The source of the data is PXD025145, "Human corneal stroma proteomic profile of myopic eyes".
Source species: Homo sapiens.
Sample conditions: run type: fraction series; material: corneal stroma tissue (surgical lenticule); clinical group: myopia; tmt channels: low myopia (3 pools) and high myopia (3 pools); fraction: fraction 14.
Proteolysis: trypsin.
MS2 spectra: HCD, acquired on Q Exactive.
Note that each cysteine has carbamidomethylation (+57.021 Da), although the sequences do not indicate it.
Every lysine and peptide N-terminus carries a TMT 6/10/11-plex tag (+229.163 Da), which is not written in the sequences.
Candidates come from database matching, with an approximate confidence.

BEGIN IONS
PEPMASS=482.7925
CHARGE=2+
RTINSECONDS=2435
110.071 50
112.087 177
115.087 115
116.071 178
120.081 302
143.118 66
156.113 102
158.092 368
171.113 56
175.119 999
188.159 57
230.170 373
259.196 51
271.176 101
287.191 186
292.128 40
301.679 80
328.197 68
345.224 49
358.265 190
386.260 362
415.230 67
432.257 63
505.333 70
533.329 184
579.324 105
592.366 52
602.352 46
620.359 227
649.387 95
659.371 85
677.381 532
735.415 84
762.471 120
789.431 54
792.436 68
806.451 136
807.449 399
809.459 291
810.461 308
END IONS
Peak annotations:
| m/z | ion |
|---|---|
| 175.12 | y1 |
| 345.22 | y3 |
| 432.26 | y4 |
| 579.32 | y5 |
| 287.19 | b1 |
| 386.26 | b2 |
| 533.33 | b3 |
| 620.36 | b4 |
| 677.38 | b5 |
| 158.09 | y1-NH3 |
| 271.18 | y2-NH3 |
| 328.20 | y3-NH3 |
| 415.23 | y4-NH3 |
| 602.35 | b4-H2O |
| 659.37 | b5-H2O |
| 259.20 | a1 |
| 358.27 | a2 |
| 505.33 | a3 |
| 592.37 | a4 |
| 649.39 | a5 |
| 143.12 | internal GL-CO |
| 171.11 | internal GL |
| 292.13 | internal FSG |
| 112.09 | immonium R-NH3 |
| 120.08 | immonium F |
| 230.17 | tag ion |
Matches:
1. GVFSGLR, probability 99%
Mods: only the fixed ones
Formula: C41[13C]4H74N11[15N]O11
Monoisotopic mass: 963.5705 Da
Mass error: -0.0 ppm
Share of listed intensity explained: 71%
Bond coverage: 6 of 6
Neutral mass: 963.570 Da
Residues the ladder does not order: none